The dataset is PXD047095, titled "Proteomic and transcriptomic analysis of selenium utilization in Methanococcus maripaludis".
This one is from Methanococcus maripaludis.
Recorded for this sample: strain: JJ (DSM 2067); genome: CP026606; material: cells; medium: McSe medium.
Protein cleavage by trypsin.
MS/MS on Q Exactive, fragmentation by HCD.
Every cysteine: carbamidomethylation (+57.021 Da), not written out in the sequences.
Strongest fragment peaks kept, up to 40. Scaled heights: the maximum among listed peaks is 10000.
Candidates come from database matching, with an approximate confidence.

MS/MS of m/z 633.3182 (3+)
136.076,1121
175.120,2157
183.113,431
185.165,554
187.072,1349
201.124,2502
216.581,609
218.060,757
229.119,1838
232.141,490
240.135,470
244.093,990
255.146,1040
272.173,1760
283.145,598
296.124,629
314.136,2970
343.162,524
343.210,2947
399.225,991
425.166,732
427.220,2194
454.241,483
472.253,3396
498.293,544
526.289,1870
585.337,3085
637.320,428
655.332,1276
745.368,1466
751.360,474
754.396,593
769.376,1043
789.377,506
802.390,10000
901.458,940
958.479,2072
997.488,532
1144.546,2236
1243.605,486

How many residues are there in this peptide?
18 residues.

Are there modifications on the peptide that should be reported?
No, nothing to report.

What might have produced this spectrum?
VEPTDLVGEGVGCLEAPR, secure, 99%

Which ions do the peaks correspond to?
175.12  y1
272.17  y2
343.21  y3
472.25  y4
585.34  y5
745.37  y6
802.39  y7
901.46  y8
958.48  y9
1144.55  y11
1243.61  y12
229.12  b2
427.22  b4
655.33  b6
754.40  b7
997.49  b10
255.15  y2-NH3
454.24  y4-H2O
637.32  b6-H2O
201.12  a2
399.23  a4
187.07  int(GE)
218.06  int(GC)
244.09  int(GEG)
296.12  int(PTD-H2O)
314.14  int(PTD)
343.16  int(VGEG)
526.29  int(PTDLV)

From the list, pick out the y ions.
y1, y2, y3, y4, y5, y6, y7, y8, y9, y11 and y12.

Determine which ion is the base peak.
The ion observed at m/z 802.390 is y7. It represents the last 7 residues (GCLEAPR), charge 1+.